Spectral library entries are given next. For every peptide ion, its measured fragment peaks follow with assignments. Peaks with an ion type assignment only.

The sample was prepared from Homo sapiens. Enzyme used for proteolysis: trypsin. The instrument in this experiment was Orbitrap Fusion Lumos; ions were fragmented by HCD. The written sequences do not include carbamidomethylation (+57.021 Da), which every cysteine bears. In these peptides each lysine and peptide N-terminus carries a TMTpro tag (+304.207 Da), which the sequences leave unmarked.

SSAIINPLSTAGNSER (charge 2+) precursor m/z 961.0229
175.12 45 y1
305.21 21 cleaved tag
392.25 42 b1
550.32 72 b3
663.40 84 b4
776.48 58 b5
890.53 100 b6
952.01 36 parent-H2O^2
952.51 61 parent-NH3^2
1031.51 88 y10
1100.66 18 b8
1128.53 16 y11-NH3
1145.55 70 y11
1258.64 65 y12
1371.72 29 y13
1442.75 24 y14
1529.79 42 y15
Conf.: firm

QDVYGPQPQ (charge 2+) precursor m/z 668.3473
136.08 4 imm(Y)
147.08 20 y1
155.08 2 internal GP
226.12 8 y2-H2O
227.10 7 y2-NH3
244.13 100 y2
283.14 4 internal GPQ
305.21 3 cleaved tag
354.18 1 y3-H2O
355.16 1 y3-NH3
405.28 1 a1
433.27 6 b1
446.20 1 internal YGPQ
452.21 3 y4-NH3
526.26 1 y5
548.30 32 b2
619.37 5 a3
647.37 32 b3
782.44 6 a4
810.43 28 b4
867.45 31 b5
964.51 2 b6
1064.57 11 a7
1092.56 18 b7
Conf.: firm

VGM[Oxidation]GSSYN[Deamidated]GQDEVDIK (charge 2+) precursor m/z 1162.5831
305.21 25 cleaved tag
376.29 40 a1
404.28 88 b1
451.32 99 y1
461.30 16 b2
564.40 100 y2
679.43 53 y3
778.50 16 y4
907.54 25 y5
938.49 15 b7-CH4SO
1002.49 15 b7
1022.57 16 y6
1053.52 58 b8-CH4SO
1117.51 38 b8
1130.58 34 parent-CH4SO^2
1154.08 15 parent-NH3^2
1207.65 78 y8
1322.67 27 y9
1323.68 31 y9 13C
1696.76 17 b14-CH4SO
Conf.: firm

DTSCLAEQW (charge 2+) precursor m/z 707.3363
159.09 13 imm(W)
205.10 19 y1
315.14 45 y2-H2O
316.13 43 y2-NH3
333.16 9 y2
420.24 15 b1
521.29 12 b2
590.31 12 b3-H2O
608.32 22 b3
740.36 20 a4
750.34 7 b4-H2O
768.35 100 b4
853.44 18 a5
881.44 59 b5
952.47 52 b6
1053.52 8 a7
1081.51 33 b7
Conf.: firm

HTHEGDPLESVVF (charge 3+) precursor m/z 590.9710
120.08 22 imm(F)
166.09 17 y1
183.15 7 internal PL-CO
211.14 6 internal PL
265.15 15 y2
340.19 5 internal PLE
340.69 3 b3^2
405.22 7 b4^2
427.22 5 internal PLES
433.73 4 b5^2
442.27 5 b1
482.23 8 b6-H2O^2
491.24 100 b6^2
539.77 51 b7^2
543.32 4 b2
587.30 3 b8-H2O^2
596.31 46 b8^2
660.83 40 b9^2
680.38 7 b3
695.34 93 b10-H2O^2
704.34 26 b10^2
744.87 6 b11-H2O^2
809.42 6 b4
981.47 39 b6
Conf.: firm